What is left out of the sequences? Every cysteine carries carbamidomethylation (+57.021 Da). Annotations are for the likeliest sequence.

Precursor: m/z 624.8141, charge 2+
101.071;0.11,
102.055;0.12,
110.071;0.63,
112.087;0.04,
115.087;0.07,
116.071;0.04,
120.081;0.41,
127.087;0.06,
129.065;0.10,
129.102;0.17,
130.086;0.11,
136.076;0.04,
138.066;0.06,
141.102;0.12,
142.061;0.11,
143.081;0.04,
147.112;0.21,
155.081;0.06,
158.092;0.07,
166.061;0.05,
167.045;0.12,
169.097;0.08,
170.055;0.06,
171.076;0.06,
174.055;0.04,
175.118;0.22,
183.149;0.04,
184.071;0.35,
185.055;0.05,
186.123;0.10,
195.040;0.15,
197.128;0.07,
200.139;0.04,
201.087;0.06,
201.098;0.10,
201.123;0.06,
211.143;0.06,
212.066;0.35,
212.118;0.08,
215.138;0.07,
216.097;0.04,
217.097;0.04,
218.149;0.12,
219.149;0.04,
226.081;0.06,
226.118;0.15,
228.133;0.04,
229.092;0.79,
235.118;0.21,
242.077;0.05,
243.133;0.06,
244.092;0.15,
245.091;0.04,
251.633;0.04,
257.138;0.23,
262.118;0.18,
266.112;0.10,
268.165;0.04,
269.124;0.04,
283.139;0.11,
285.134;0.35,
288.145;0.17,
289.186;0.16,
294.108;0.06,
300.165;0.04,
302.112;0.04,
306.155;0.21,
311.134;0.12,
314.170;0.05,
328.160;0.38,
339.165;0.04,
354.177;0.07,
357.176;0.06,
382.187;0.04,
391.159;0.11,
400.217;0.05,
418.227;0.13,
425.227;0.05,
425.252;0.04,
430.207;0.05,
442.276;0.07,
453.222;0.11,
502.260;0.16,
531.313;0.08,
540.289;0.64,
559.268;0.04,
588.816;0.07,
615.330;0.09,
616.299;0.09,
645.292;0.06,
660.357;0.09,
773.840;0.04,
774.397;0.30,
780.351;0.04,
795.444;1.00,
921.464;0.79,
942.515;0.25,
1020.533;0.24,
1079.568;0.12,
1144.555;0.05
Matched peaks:
imm(E) 102.055
imm(F) 120.081
y_1-H2O+ 129.102
y_1-NH3+ 130.086
y_1+ 147.112
y_2-H2O+ 200.139
a_2+ 201.098
y_2-NH3+ 201.123
b_2-NH3+ 212.066
y_2+ 218.149
b_2+ 229.092
y_3+ 289.186
a_3+ 300.165
b_3-NH3+ 311.134
int. LEA 314.170
b_3+ 328.160
int. NEL-H2O 339.165
int. NEL 357.176
int. FNE 391.159
y_4-H2O+ 400.217
y_4+ 418.227
y_9-NH3++ 502.260
y_5+ 531.313
precursor-NH3++ 616.299
y_6+ 660.357
y_7+ 774.397
y_8+ 921.464
y_9+ 1020.533
Peptide call: NNVFNELEAAK [0.99]
Molecular formula: C54H85N15O19; Calculated monoisotopic mass: 1247.6146 Da; Intensity explained: 39%; Bonds covered: 9 of 10; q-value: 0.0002; Observed mass: 1247.614 Da; Residues whose order the peaks leave open: none

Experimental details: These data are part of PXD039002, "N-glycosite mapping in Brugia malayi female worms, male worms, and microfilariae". Sample origin: Brugia malayi. The sample: material: whole worms; time: adult male; treatment: PNGase F deglycosylation in 18O water; extract: total tryptic peptides (no enrichment). Enzyme used for proteolysis: trypsin. Instrument for these spectra: Q Exactive.